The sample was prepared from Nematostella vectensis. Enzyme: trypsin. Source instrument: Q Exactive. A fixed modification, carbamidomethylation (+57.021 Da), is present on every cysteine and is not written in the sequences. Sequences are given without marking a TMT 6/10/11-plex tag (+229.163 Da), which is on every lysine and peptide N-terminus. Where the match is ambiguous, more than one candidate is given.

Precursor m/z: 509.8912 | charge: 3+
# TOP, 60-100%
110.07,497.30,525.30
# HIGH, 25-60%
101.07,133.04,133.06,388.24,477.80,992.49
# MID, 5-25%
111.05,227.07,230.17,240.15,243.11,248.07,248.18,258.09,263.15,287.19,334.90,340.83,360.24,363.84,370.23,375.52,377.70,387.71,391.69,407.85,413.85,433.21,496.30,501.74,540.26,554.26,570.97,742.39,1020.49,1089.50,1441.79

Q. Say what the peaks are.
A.
133.06  y1
287.19  b1
388.24  b2
525.30  b3
263.15  b3++
391.69  b5++
1020.49  b7
554.26  b8++
243.11  y2-H2O
370.23  b2-H2O
433.21  b6-H2O++
501.74  b7-H2O++
1089.50  b8-H2O
360.24  a2
497.30  a3
992.49  a7
248.07  internal SC
258.09  internal PC
101.07  imm. Q
110.07  imm. H
133.04  imm. C(cam)
230.17  whole tag

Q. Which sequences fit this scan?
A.
- GTHPCTHSCQN (secure, 99%)